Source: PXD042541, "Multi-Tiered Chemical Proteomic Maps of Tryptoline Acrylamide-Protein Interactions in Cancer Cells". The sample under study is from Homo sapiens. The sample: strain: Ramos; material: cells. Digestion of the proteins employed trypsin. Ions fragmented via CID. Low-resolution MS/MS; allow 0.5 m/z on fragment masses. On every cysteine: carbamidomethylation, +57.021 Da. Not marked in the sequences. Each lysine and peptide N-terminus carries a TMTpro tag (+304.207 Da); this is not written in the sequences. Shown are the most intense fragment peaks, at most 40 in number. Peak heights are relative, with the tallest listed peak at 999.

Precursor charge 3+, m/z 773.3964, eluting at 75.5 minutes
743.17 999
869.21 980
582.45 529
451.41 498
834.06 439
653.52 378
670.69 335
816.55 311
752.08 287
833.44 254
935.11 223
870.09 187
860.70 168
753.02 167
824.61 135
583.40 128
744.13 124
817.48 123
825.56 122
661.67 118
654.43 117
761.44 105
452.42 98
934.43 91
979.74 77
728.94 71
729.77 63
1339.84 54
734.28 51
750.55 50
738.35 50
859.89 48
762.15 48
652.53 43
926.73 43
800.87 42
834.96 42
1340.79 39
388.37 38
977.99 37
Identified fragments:
ion	m/z
y(1)	451.41
y(1) iso1	452.42
y(2)	582.45
y(2) iso1	583.40
b(3)	652.53
y(3)	653.52
y(3) iso1	654.43
b(9)-H2O²⁺	661.67
b(9)²⁺	670.69
b(10)-H2O²⁺	743.17
b(10)²⁺	752.08
y(4)	816.55
y(4) iso1	817.48
b(11)-H2O²⁺	824.61
b(11)²⁺	833.44
y(11)²⁺	834.06
b(12)-H2O²⁺	859.89
b(12)²⁺	869.21
b(13)²⁺	934.43
y(5)	979.74
b(9)	1339.84
b(9) iso1	1340.79
Interpretation: LAYNENDNTYYAMK
How sure: 90%
Modified residues: only the fixed ones | Theoretical neutral mass: 2317.1546 Da | Precursor error: +5.5 ppm | Intensity explained: 79% | Order not shown by the fragments: L1-Y3, N4-T9